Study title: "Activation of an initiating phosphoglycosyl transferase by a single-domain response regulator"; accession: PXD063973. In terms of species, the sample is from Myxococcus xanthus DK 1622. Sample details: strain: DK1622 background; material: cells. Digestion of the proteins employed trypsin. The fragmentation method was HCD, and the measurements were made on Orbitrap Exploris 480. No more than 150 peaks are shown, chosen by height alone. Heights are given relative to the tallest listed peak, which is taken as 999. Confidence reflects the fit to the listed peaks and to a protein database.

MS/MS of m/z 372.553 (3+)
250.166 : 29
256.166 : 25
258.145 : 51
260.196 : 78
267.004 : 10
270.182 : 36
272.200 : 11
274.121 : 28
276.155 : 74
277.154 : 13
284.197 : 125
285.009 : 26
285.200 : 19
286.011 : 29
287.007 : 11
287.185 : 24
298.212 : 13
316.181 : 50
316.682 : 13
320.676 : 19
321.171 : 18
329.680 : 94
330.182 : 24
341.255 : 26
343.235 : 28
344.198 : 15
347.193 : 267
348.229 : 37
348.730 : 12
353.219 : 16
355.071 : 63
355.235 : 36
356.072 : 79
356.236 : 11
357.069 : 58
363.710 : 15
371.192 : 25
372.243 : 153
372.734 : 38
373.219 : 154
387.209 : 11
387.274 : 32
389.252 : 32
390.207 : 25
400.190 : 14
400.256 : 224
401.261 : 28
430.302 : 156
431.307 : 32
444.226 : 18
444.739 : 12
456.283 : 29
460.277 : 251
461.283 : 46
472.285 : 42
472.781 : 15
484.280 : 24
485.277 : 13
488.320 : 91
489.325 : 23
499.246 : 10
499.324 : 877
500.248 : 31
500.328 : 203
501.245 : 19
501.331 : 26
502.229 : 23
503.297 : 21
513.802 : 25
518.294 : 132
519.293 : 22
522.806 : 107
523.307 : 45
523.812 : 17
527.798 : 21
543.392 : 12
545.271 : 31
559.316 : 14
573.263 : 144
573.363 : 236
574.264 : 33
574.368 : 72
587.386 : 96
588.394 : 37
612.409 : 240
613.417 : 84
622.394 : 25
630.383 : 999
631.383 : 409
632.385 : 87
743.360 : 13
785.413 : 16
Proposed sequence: ATRDELGLLK, 90%
Modified residues: none | Matched intensity: 11% | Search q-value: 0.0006 | Protein match: Co-chaperone DjlA N-terminal domain-containing protein (MXAN_5979, Q1CZQ9) | Protein's organism: Myxococcus xanthus
Fragment assignments:
430.302	y4
573.263	b5
522.806	y9²⁺
260.196	y2
523.307	y9²⁺ iso1
472.285	y8²⁺
574.264	b5 iso1
431.307	y4 iso1
545.271	a5
513.802	y9-H2O²⁺
444.226	b4
523.812	y9²⁺ iso2
485.277	b9²⁺
743.360	b7
543.392	y5
272.200	y5²⁺